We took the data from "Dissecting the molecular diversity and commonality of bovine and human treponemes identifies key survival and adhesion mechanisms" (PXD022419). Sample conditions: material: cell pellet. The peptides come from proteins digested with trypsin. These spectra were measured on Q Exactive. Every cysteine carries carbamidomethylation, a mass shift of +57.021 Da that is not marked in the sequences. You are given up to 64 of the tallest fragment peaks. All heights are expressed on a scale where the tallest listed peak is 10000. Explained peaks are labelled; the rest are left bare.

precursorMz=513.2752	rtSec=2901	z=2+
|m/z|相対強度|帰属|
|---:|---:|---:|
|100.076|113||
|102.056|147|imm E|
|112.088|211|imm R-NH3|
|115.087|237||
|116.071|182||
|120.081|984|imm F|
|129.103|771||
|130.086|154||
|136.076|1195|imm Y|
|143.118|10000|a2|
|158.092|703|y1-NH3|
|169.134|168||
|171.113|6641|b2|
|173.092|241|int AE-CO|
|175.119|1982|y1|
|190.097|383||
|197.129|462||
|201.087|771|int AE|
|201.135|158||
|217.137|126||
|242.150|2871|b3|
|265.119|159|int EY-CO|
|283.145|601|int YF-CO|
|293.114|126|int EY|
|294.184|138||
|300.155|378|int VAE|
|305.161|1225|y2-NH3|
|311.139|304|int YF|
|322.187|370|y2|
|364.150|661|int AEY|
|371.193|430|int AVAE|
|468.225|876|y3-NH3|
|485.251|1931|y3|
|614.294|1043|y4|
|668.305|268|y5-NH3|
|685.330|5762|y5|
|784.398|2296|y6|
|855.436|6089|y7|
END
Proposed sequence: AVAVAEYFR, confident
Theoretical neutral mass: 1024.5342 Da | Mass error: +1.6 ppm | Share of listed intensity explained: 94% | Backbone bonds with an ion: 7 of 8 | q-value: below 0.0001 | Protein match: OmpA family protein (FUT82_06060, A0A0B7GTU0) | Protein positions: 118-126 | Precursor neutral mass: 1024.536 Da | Residues whose order the peaks leave open: A1-V2